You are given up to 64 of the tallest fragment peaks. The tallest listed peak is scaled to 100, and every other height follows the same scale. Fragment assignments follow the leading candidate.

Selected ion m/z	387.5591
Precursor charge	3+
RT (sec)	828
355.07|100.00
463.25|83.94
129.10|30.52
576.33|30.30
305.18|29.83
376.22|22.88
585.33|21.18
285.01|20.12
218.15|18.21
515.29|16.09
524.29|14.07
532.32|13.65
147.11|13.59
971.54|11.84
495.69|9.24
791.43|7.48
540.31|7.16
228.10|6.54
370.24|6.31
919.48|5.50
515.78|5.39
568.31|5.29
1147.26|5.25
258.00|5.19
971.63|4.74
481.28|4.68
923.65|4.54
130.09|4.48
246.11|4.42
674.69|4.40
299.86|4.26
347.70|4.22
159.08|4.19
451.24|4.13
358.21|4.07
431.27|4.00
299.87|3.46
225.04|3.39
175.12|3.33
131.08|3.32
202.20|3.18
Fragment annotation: 129.10 y1-H2O, 130.09 y1-NH3, 131.08 SA-CO internal, 147.11 y1, 159.08 SA internal, 218.15 y2, 228.10 SAS-H2O internal, 246.11 SAS internal, 305.18 y3, 358.21 y4-H2O, 370.24 b3, 376.22 y4, 451.24 y9-H2O 2+, 463.25 y5, 515.29 y10-H2O 2+, 515.78 y10-NH3 2+, 524.29 y10 2+, 568.31 b5-NH3, 576.33 y6, 585.33 b5, 791.43 y8, 919.48 y9
Interpretation: IKQSQISASAK (high, 99%)
Modified residues: none
Formula: C49H89N15O17
Calculated mass: 1159.6561 Da
Backbone bonds with an ion: 9 of 10
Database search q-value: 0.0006
Source protein: Uncharacterized protein (SS50377_10288, V6LYM7)
Residues: 133-143
Observed mass: 1159.655 Da
Residues whose order the peaks leave open: S4-Q5

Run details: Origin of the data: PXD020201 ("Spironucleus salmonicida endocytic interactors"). Origin (species): Spironucleus salmonicida. Conditions of this sample: extract: native anti-HA co-immunoprecipitation eluate. Digestion enzyme: trypsin. The spectra were recorded on Orbitrap Fusion Lumos.